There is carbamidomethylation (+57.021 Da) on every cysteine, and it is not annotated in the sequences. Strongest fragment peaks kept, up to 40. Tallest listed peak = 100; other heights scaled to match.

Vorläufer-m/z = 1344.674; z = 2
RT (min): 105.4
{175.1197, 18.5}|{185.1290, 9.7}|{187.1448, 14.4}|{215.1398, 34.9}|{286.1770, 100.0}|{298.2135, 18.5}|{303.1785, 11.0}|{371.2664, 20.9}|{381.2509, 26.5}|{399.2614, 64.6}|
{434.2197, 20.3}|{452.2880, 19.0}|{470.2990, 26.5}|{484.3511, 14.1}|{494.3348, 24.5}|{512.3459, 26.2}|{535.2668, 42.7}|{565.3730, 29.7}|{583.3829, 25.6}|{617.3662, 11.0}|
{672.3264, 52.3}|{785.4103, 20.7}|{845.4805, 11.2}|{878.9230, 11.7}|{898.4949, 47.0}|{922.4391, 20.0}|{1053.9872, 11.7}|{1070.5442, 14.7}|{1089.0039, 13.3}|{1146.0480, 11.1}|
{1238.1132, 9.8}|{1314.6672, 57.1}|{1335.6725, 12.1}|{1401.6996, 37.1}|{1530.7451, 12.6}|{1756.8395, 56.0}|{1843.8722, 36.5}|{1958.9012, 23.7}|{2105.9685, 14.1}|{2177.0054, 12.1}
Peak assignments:
mz,ion
175.1197,y1 +R
303.1785,y2 +Q
434.2197,y3 +M
535.2668,y4 +T
672.3264,y5 +H
785.4103,y6 +L
898.4949,y7 +L
1070.5442,y9 +GD
1314.6672,y11 +PF
1401.6996,y12 +S
1530.7451,y13 +E
1756.8395,y15 +PE
878.9230,y15 2+
1843.8722,y16 +S
922.4391,y16 2+
1958.9012,y17 +D
2105.9685,y18 +F
2177.0054,y19 +A
1089.0039,y19 2+
215.1398,b2 +TL
286.1770,b3 +A
399.2614,b4 +L
512.3459,b5 +L
583.3829,b6 +A
845.4805,b8 +FD
381.2509,b4-H2O
494.3348,b5-H2O
565.3730,b6-H2O
187.1448,a2
371.2664,a4
484.3511,a5
1335.6725,parent-H2O 2+
185.1290,int LA
298.2135,int LAL
Top candidate: TLALLAFDSPEESPFGDLLHTMQR, very strong, 99%
Molecular formula: C120H186N30O38S
Monoisotopic mass: 2687.3265 Da
Bonds covered: 19 of 23

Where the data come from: Biological source: Homo sapiens. Experimental condition: material: bladder tissue; method: LC-MS/MS, Q Exactive HF. Digestion enzyme: trypsin. How were the ions fragmented? By HCD.